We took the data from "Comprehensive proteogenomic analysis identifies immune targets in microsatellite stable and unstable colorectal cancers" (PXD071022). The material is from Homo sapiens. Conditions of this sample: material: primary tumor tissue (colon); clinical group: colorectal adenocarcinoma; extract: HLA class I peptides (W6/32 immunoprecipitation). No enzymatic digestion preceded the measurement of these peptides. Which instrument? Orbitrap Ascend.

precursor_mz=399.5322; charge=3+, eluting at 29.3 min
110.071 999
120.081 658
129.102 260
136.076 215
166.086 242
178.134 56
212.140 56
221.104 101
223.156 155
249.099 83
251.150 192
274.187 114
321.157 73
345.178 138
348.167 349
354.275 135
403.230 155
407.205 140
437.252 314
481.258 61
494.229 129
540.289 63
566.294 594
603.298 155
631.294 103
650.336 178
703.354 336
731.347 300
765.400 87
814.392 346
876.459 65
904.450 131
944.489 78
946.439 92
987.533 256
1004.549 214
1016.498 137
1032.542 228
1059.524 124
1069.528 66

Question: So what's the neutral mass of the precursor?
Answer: The neutral mass is 1195.575 Da, from (m/z − 1.00728) × 3.

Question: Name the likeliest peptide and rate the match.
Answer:
1. HLDQHEVRY - 0.99

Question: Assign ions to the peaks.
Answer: 110.071 imm. H, 136.076 imm. Y, 223.156 a2, 251.150 b2, 321.157 y2-NH3, 348.167 b3-H2O, 407.205 y6-H2O^2, 437.252 y3, 566.294 y4, 603.298 a5, 631.294 b5, 703.354 y5, 814.392 y6-NH3, 946.439 y7, 1059.524 y8

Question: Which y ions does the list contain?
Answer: y3, y4, y5, y7 and y8.

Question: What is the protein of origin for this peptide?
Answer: TBC1 domain family member 22A (TBC1D22A, Q8WUA7), residues 406 to 414.

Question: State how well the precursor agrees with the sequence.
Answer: We calculate m/z 399.5317, so the error is +1.1 ppm.